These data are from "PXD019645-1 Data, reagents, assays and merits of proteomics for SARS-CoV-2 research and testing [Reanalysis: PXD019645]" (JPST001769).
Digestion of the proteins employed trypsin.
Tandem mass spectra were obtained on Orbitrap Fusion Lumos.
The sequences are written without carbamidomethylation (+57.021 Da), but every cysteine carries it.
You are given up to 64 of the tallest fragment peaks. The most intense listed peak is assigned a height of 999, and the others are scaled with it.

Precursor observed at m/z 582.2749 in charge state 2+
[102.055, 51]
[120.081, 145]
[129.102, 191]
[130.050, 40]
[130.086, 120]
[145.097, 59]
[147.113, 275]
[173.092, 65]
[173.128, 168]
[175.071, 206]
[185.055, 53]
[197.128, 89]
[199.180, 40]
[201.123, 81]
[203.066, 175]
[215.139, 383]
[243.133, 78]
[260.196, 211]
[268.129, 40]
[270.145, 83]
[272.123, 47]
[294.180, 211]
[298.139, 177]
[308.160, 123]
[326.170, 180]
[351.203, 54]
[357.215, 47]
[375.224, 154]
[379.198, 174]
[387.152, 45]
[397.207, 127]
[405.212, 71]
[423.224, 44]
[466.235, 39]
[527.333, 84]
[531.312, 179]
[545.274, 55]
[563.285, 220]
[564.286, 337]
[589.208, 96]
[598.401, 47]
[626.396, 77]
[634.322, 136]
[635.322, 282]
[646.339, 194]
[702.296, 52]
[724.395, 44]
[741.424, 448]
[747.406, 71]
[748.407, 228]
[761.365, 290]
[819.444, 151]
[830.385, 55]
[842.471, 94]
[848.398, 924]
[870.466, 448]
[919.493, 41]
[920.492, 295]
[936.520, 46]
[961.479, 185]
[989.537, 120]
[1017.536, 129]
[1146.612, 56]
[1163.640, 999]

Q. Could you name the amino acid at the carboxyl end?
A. K, lysine.

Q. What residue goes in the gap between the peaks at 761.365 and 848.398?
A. Gap: 87.033 | Match: serine (S) | Residue mass: 87.032

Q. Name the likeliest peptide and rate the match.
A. DSLSDDGVDLK - 99%

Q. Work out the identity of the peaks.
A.
m/z 129.102: y1-18
m/z 130.086: y1-17
m/z 147.113: y1
m/z 175.071: a2
m/z 185.055: b2-18
m/z 203.066: b2
m/z 260.196: y2
m/z 272.123: internal DGV
m/z 298.139: b3-18
m/z 357.215: y3-18
m/z 375.224: y3
m/z 387.152: internal DDGV
m/z 531.312: y5
m/z 646.339: y6
m/z 761.365: y7
m/z 830.385: y8-18
m/z 848.398: y8
m/z 961.479: y9